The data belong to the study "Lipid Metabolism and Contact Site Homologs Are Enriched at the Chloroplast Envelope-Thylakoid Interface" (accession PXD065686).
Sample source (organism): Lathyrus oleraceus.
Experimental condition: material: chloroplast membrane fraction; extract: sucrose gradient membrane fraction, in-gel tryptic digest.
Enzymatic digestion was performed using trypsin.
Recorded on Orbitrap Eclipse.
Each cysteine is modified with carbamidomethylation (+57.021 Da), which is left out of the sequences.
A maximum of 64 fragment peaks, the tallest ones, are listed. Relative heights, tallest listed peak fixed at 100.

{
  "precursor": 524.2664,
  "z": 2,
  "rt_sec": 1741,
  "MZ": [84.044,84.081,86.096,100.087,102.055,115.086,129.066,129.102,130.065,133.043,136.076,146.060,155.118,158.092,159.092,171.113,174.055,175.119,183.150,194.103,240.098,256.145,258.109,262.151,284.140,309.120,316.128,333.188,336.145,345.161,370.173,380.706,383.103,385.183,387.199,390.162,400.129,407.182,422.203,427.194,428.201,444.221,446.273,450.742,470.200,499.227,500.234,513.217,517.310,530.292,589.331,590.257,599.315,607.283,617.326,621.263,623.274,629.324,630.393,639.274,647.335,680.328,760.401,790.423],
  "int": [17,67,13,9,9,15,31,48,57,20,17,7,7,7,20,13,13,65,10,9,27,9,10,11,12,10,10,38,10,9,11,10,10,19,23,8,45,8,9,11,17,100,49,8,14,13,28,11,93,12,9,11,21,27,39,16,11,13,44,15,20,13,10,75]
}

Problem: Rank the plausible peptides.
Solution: {"EQCLALGTR": "99%"}

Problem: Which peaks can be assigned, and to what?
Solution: y5 (517.31) | y7 (790.42) | y1 (175.12) | y4 (446.27) | b3-H2O (400.13) | y6 (630.39) | y3 (333.19) | b2-H2O (240.10) | y7-NH3 2+ (387.20) | C(cam) immonium (133.04) | E-H2O immonium (84.04) | L/I immonium (86.10) | b4-H2O (513.22) | b2 (258.11) | a1 (102.06) | internal CLA (345.16) | y8-H2O 2+ (450.74) | y1-NH3 (158.09)

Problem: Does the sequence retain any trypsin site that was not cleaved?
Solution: No site was missed.

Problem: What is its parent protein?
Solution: Photosystem I reaction center subunit II, chloroplastic (KIW84_046436, A0A9D4XR09, Pisum sativum), residues 131 to 139 (not unique: other genes encoding it, 1).